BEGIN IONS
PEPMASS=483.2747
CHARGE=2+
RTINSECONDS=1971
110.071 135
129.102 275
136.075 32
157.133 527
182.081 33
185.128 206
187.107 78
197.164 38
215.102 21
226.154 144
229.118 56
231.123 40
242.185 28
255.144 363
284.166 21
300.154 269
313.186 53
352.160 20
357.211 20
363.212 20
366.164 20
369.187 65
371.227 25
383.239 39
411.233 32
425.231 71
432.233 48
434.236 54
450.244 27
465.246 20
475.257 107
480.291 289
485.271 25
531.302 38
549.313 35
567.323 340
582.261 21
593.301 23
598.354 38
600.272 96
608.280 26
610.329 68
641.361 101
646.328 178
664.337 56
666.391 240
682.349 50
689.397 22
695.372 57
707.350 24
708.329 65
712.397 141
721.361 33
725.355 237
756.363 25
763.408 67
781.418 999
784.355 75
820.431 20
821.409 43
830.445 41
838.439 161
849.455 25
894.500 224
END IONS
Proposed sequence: ALDVSPKHV
P(correct): 99%
Modified residues: none | Mass error: +0.7 ppm | Intensity explained: 62% | Cleavages seen: 7 of 8
Peaks accounted for:
m/z 781.42: y7
m/z 157.13: a2
m/z 255.14: y2
m/z 567.32: y5
m/z 480.29: y4
m/z 300.15: b3
m/z 666.39: y6
m/z 894.50: y8
m/z 185.13: b2
m/z 226.15: internal PK
m/z 110.07: Imm-H
m/z 187.11: internal VS
m/z 763.41: y7-18
m/z 229.12: internal LD
m/z 313.19: internal SPK
m/z 830.45: b8-18
m/z 383.24: y3
m/z 549.31: y5-18
m/z 450.24: internal SPKH
m/z 284.17: y5(2+)
m/z 215.10: internal DV
m/z 363.21: internal PKH
Further peaks fit a co-eluting peptide: KLDGAINHV [z=2] - b2 242.19, b3 357.21, y3 369.19, b5 485.27, b6 598.35, y6 610.33, b7 712.40, y7 725.36, y8 838.44, b8 849.46

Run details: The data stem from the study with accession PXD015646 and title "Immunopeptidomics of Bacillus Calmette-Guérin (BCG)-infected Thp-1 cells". There was no protease digestion in this experiment. MS instrument: Orbitrap Fusion Lumos.